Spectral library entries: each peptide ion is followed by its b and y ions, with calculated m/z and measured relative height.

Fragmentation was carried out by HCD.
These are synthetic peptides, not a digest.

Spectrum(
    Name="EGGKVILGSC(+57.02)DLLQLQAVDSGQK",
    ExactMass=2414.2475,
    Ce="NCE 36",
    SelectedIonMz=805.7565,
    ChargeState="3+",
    mz_values=[704.357,419.225,534.252,945.500,1116.535,633.320,832.416,1073.559,697.424,584.340,1229.620,471.256,147.113,332.193,1186.643,558.771,372.188,275.171,841.478,615.313,1342.703,187.071,754.446],
    intensity_values=[100,91,73,64,61,54,54,42,39,35,27,25,22,22,18,16,15,13,13,11,7,6,5],
    annotation=["y7","y4","y5","y9","b11","y6","y8","y10","b7","b6","b12","b5","y1","y3","y11","b11++","b4","y2","b9","b12++","b13","b2","b8"]
)

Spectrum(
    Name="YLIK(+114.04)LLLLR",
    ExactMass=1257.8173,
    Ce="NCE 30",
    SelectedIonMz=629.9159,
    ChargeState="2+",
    mz_values=[869.593,982.677,491.842,277.155,627.455,514.371,401.287,288.203,175.119,548.384,435.300,858.545,632.377,745.461,390.239,1095.761,971.629,1084.713],
    intensity_values=[100,100,94,78,73,40,36,23,22,20,14,13,12,11,8,8,7,4],
    annotation=["y6","y7","y7++","b2","y5","y4","y3","y2","y1","y8++","y6++","b6","b4","b5","b3","y8","b7","b8"]
)

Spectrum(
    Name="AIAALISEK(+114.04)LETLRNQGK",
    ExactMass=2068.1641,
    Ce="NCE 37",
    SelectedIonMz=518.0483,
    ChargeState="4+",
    mz_values=[758.908,256.166,185.128,815.450,816.469,945.511,650.870,1058.595,715.392,602.337,204.134,529.801,871.992,147.113,327.203,446.236,543.969,408.738,473.259,1300.733,1516.808,332.193,440.287,506.274,907.510,358.214],
    intensity_values=[100,50,40,38,35,32,29,28,23,14,10,10,9,7,7,5,5,4,4,4,4,3,3,3,3,1],
    annotation=["y12++","b3","b2","y13++","y7","y8","y10++","y9","y11++","y5","y2","y9++","y14++","y1","b4","y4","y13+++","y7++","y8++","y10","y12","y3","b5","y12+++","y15++","y6++"]
)

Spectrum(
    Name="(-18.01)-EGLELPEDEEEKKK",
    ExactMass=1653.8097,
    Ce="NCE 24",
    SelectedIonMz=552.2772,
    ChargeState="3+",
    mz_values=[566.280,622.822,411.187,687.343,282.145,524.271,517.754],
    intensity_values=[100,31,22,9,7,4,1],
    annotation=["y9++","y10++","b4","y11++","b3","b5","y8++"]
)

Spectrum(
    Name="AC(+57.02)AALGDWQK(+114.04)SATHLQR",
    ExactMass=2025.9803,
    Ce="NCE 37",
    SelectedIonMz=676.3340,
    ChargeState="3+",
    mz_values=[812.437,303.112,232.075,1054.575,175.119,553.320,725.405,654.368,303.178,416.262,1182.634,374.149,684.860,742.374,770.884,827.426,1368.713,527.791,898.464,1540.761],
    intensity_values=[100,67,59,56,32,32,32,28,25,22,21,12,10,8,7,7,7,6,6,3],
    annotation=["y7","b3","b2","y8","y1","y4","y6","y5","y2","y3","y9","b4","y10++","y11++","y12++","y13++","y10","y8++","y15++","y12"]
)

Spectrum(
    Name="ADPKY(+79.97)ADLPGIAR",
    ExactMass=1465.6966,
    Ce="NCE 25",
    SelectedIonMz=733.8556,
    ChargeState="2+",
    mz_values=[640.824,513.314,626.398,655.249,1055.492,812.462,841.313,741.425,954.397],
    intensity_values=[100,4,4,3,3,2,2,1,1],
    annotation=["y11++","y5","y6","b5","y9","y8","b7","y7","b8"]
)

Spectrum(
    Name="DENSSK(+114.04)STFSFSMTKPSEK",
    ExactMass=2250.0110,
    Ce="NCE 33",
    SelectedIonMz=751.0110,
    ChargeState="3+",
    mz_values=[460.240,907.455,245.077,820.423,689.383,1141.556,147.113,1054.524,588.335,738.856,454.231,363.187,1288.624,571.282,359.120,644.816,903.441,410.715,446.152,946.957],
    intensity_values=[100,46,42,42,36,31,29,28,22,22,21,15,15,11,10,9,9,8,8,8],
    annotation=["y4","y8","b2","y7","y6","y10","y1","y9","y5","y13++","y8++","y3","y11","y10++","b3","y11++","y15++","y7++","b4","y16++"]
)

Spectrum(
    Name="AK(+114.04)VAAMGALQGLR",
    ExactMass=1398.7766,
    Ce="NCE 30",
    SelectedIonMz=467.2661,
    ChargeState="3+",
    mz_values=[473.283,714.426,345.224,586.367,555.325,814.424,743.387,175.119,657.404,845.466,293.687,413.251,484.288,686.365,314.182,372.197,494.274,237.145,288.203,423.237,916.503,927.508,343.686,357.716],
    intensity_values=[100,69,60,56,45,40,37,18,16,12,10,10,10,8,6,5,5,4,4,4,3,3,2,2],
    annotation=["y4","y7","y3","y5","b5","b8","b7","y1","y6","y8","y5++","b3","b4","b6","b2","b7++","y10++","y4++","y2","y8++","y9","b9","b6++","y7++"]
)

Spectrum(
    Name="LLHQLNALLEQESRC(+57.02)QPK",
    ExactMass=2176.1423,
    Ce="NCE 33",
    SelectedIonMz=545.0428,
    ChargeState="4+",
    mz_values=[637.812,581.269,244.166,790.457,694.354,516.748,729.872,492.293,719.420,605.377,1032.489,364.234,227.175,360.214,775.388,147.113,395.732,388.198,903.541,688.356,786.894,1161.532,452.719,532.255,650.999,425.543,843.436,907.465],
    intensity_values=[100,47,28,28,22,21,12,10,10,9,9,8,7,6,6,5,5,4,4,3,3,3,2,2,2,1,1,1],
    annotation=["y10++","y9++","y2","b7","y11++","y8++","y12++","b4","b6","b5","y8","b3","b2","b6++","y6","y1","b7++","y6++","b8","y5","y13++","y9","y7++","y4","y16+++","y10+++","y14++","y15++"]
)

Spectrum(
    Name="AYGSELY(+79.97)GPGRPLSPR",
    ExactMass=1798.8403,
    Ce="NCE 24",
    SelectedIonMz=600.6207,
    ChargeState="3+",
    mz_values=[783.377,646.829,590.287,754.867,235.108,711.350,468.772,292.129,569.341,379.161,440.262,864.909,508.204,813.372],
    intensity_values=[100,18,17,14,12,9,7,4,3,2,2,2,1,1],
    annotation=["y14++","y11++","y10++","y13++","b2","y12++","y9++","b3","y5","b4","y8++","y15++","b5","b15++"]
)

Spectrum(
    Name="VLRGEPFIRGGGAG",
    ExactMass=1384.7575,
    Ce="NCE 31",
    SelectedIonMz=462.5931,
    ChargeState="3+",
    mz_values=[620.352,655.870,587.326,555.325,474.242,326.692,734.394,416.227,147.076,799.446,643.852,534.819,591.841,652.378,831.447,278.166,213.160,369.261,400.227,563.330],
    intensity_values=[100,53,31,26,12,11,9,8,7,7,6,5,5,5,4,3,2,2,2,1],
    annotation=["b12++","b13++","y7","b5","y6","b6++","y8","y9++","y2","b7","y13++","b9++","b11++","b6","y9","b5++","b2","b3","b7++","b10++"]
)